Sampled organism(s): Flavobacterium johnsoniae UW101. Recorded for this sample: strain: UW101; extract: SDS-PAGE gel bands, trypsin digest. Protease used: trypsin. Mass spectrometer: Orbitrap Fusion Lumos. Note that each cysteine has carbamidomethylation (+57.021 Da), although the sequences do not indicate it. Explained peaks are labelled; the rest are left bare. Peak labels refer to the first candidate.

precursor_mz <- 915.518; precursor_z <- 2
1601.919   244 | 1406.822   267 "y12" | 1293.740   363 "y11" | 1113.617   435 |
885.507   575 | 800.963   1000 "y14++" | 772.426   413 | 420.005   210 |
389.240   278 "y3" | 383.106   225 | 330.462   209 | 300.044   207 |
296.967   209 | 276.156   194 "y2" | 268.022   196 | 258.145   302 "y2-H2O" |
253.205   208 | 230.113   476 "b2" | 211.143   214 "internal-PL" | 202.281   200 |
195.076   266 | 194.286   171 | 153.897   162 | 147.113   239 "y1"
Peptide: TQPPLYTSLIIDVLEK
Est. probability: 90%
PTMs: none; Intensity explained: 46%; Bond coverage: 6 of 15; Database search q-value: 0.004; Species: Flavobacterium johnsoniae; Measured neutral mass: 1829.021 Da